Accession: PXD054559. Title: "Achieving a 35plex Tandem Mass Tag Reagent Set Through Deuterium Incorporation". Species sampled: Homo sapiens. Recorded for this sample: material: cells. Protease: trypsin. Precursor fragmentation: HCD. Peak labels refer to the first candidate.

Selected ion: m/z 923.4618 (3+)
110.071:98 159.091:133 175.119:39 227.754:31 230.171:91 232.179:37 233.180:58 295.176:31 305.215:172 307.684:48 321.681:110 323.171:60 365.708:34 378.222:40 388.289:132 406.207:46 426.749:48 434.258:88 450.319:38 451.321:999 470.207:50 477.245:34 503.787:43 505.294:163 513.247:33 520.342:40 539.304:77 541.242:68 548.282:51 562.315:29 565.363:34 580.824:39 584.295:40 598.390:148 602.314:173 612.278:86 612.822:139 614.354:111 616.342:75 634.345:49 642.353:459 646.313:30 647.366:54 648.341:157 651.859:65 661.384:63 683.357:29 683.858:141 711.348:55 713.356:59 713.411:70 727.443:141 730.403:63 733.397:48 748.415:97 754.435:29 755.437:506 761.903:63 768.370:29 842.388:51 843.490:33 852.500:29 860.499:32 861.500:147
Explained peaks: Imm-H (110.071) | Imm-W (159.091) | whole tag (305.215) | b3^2 (321.681) | internal PPGA (323.171) | b4^2 (378.222) | b5^2 (426.749) | b1 (434.258) | y1 (451.321) | internal PPGAM[Oxidation] (470.207) | b7^2 (503.787) | b2 (505.294) | b8^2 (539.304) | internal PPGAM[Oxidation]A (541.242) | y2 (602.314) | b9^2 (612.822) | a3 (614.354) | b3 (642.353) | b10^2 (648.341) | b11^2 (683.858) | a4 (727.443) | b12^2 (733.397) | b4 (755.437) | b13^2 (761.903) | y4-H2O (842.388)
Likeliest peptide: [TMTpro]-EAHLPPGAM[Oxidation]AAVGLSWEEC[Trioxidation]K[TMTpro] [probable, 90%]
PTMs: a TMTpro tag on the N-terminus, oxidation on M9, trioxidation on C19 and a TMTpro tag on K20
Formula: C108[13C]14H192N26[15N]4O38S2
Precursor error: -6.2 ppm
Share of listed intensity explained: 66%